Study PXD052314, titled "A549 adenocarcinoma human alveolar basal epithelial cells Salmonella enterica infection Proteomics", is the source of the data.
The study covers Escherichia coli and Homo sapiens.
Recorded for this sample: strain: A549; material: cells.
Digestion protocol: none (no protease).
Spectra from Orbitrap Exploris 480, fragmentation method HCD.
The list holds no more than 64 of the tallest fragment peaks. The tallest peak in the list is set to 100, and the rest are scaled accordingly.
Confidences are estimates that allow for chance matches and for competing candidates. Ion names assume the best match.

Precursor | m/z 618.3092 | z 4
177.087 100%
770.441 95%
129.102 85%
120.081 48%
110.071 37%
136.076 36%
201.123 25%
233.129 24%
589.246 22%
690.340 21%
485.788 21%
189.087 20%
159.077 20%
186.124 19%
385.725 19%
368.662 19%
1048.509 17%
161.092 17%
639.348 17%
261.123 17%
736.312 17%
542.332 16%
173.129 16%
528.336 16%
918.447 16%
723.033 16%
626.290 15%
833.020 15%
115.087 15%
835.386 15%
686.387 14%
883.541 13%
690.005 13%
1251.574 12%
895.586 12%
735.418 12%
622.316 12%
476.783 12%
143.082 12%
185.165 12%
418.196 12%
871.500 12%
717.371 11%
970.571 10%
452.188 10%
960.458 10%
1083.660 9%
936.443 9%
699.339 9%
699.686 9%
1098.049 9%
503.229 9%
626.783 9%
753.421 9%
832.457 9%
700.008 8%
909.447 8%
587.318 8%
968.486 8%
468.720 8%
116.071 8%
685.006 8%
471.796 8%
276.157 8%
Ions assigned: 110.071 (imm. H), 120.081 (imm. F), 136.076 (imm. Y), 159.077 (y2-H2O), 177.087 (y2), 276.157 (y3), 368.662 (b6++), 418.196 (b7++), 452.188 (b4), 468.720 (b8++), 503.229 (b9-H2O++), 589.246 (b5), 626.290 (b11++), 699.339 (b18+++), 736.312 (b6), 835.386 (b7), 909.447 (b16-H2O++), 918.447 (b16++), 1048.509 (b18++), 1098.049 (b19++), 1251.574 (b11)
Top candidate: NAHEHFVTSLDFHKTAPYVVTG
Confidence in the match: strong, 90%
Close rivals: none
Modified residues: none; Error: -0.0 ppm; Explained intensity: 38%; Bonds covered: 10 of 21; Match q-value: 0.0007; Taxon: Homo sapiens; Neutral mass: 2469.208 Da
Probable second peptide in the scan: STGAAKAVGKVIPELNGKL (3+), giving 189.087 (b2), 587.318 (b7), 686.387 (b8), 770.441 (y7), 871.500 (b10), 970.571 (b11), 1083.660 (b12)